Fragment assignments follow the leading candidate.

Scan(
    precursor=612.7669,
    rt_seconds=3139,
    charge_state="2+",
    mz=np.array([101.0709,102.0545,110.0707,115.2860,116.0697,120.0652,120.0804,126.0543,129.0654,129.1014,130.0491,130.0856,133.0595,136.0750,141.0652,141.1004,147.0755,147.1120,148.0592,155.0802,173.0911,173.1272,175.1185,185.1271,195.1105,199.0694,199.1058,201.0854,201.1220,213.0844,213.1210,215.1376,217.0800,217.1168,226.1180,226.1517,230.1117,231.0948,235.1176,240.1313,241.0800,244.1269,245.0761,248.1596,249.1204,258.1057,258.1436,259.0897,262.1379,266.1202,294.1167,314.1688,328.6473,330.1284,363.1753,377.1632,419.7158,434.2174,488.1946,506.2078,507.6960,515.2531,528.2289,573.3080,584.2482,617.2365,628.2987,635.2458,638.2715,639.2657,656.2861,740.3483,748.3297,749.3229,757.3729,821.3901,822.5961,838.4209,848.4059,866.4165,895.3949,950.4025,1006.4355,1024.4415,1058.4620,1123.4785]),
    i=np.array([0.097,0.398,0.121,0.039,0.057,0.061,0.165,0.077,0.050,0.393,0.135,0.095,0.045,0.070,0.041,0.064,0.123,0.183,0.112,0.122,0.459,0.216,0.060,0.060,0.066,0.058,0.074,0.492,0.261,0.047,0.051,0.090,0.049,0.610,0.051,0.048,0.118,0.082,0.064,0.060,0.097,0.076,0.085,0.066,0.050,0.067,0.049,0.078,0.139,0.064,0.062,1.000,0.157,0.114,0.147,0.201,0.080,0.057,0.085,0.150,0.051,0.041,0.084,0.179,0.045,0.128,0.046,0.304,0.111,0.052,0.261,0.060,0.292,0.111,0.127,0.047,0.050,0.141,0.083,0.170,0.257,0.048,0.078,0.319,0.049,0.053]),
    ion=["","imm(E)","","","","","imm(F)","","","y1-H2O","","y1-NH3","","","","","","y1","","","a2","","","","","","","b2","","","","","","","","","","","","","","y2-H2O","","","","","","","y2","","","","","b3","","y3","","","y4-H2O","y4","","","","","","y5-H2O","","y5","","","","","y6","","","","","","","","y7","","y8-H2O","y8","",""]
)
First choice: AEEFLEEDDK
Reliability: high
Formula: C52H77N11O23
Precursor error: -0.1 ppm
Intensity explained: 38%
Backbone bonds with an ion: 8 of 9
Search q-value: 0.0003
Source protein: Protein GrpE (grpE, A0ABX6JFP7)
Position in protein: 21-30
Residues whose order the peaks leave open: A1-E2

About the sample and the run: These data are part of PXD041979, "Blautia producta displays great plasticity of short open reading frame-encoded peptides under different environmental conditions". The origin of the sample is Blautia producta ATCC 27340 = DSM 2950. Sample details: strain: DSM 2950; genome: CP039126; material: cells; time: exponential phase; medium: YCFA; extract: low-molecular-weight fraction, basic depletion (ACN/TEAB). Cleavage enzyme: trypsin. Fragmented by HCD.